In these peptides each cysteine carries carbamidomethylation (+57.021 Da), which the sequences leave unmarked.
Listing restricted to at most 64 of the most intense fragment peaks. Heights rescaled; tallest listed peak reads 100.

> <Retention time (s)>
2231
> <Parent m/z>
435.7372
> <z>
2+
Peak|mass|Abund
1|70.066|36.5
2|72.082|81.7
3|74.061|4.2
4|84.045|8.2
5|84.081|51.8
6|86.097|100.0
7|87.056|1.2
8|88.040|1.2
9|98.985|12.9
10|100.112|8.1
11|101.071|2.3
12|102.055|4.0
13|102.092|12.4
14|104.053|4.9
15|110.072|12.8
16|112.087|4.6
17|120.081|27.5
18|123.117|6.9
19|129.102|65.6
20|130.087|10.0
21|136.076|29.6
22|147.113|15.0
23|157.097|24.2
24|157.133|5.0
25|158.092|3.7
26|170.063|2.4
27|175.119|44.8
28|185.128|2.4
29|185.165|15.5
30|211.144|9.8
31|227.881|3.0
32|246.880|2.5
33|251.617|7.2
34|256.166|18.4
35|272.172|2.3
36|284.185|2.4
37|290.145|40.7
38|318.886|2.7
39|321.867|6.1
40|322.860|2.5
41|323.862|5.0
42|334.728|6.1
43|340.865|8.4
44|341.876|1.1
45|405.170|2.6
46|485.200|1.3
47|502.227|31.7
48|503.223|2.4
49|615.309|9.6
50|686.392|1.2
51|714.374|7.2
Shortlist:
* GVVIPDDR	99%
Chemical formula: C37H63N11O13; Calculated mass: 869.4607 Da; Intensity explained: 63%; Bonds covered: 6 of 7; Precursor neutral mass: 869.460 Da; Residues the ladder does not order: G1-V2
Peak identities: 70.066 is imm. P; 72.082 is imm. V; 86.097 is imm. L/I; 88.040 is imm. D; 112.087 is imm. R-NH3; 129.102 is a2; 157.097 is b2; 158.092 is y1-NH3; 175.119 is y1; 211.144 is IP internal; 251.617 is y4++; 256.166 is b3; 290.145 is y2; 405.170 is y3; 485.200 is y4-NH3; 502.227 is y4; 615.309 is y5; 714.374 is y6

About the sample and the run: Sample organism: Arabidopsis thaliana. The study sought candidate interactors of post-Golgi Rab GTPases in Arabidopsis roots. GFP-tagged RAB-A5c, RAB-A2a and RAB-G3f were pulled down with anti-GFP beads from crosslinked microsomes, with untagged wild-type Col-0 plants as control, about three replicates per line. Interactor lists were ranked by comparing the proteomes. Sample conditions: strain: Col-0; material: roots; treatment: naphthyl acetic acid; dose: 5 µM; time: 3 days after treatment (17 days growth); medium: 0.3x Murashige and Skoog, 1% sucrose, liquid; extract: anti-GFP co-immunoprecipitation of crosslinked microsomes. Proteins were proteolysed with trypsin. These spectra were measured on Q Exactive.